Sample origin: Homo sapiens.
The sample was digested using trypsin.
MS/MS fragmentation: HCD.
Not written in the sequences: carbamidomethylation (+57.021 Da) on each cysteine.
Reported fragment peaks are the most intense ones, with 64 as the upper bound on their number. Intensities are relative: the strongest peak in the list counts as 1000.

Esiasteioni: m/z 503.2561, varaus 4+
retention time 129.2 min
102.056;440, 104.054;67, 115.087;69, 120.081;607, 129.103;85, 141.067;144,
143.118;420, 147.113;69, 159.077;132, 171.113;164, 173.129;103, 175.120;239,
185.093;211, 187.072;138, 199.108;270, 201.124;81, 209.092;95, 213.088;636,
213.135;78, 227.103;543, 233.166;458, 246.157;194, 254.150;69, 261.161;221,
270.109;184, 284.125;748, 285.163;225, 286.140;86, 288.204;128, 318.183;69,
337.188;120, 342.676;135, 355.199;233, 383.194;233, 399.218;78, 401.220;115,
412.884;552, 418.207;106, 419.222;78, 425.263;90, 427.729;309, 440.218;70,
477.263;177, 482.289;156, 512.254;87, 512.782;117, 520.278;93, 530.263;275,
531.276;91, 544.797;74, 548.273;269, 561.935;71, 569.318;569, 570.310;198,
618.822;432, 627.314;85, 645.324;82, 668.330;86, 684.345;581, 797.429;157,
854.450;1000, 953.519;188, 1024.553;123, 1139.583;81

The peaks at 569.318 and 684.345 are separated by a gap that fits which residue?
That is a gap of 115.027, so it matches aspartate (D) (residue mass 115.027).

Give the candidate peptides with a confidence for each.
FLGTEPEPDAVGLDSGHIR [confident, 99%]

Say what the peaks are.
854.450 y8+
284.125 PDA internal
213.088 PD internal
120.081 imm F
684.345 y6+
569.318 y5+
412.884 y12+++
227.103 EP internal
233.166 a2+
102.056 imm E
618.822 y12++
143.118 LG-CO internal
427.729 y8++
530.263 b5-H2O+
199.108 EP-CO internal
548.273 b5+
175.120 y1+
383.194 PDAV internal
285.163 y5++
261.161 b2+
185.093 PD-CO internal
953.519 y9+
477.263 y9++
171.113 LG internal
797.429 y7+
482.289 y4+
141.067 GT-H2O internal
187.072 DA internal
342.676 y6++
159.077 GT internal
288.204 y2+
1024.553 y10+
512.782 y10++
401.220 b4-H2O+
209.092 EP-H2O internal
520.278 a5+
425.263 y3+
286.140 DAV internal
627.314 b6-H2O+
645.324 b6+
1139.583 y11+
213.135 y3++
399.218 y7++
440.218 PDAVG internal
318.183 b3+

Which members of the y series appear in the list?
y1, y2, y3, y4, y5, y6, y7, y8, y9, y10, y11 and y12.

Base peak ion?
m/z 854.450 is identified as y8+, representing the last 8 residues (GLDSGHIR), charge 1+.

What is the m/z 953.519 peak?
m/z 953.519 is assigned as y9+, that is, the last 9 residues (VGLDSGHIR), charge 1+.

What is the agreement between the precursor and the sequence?
Theoretical m/z 503.2536; mass error +4.9 ppm.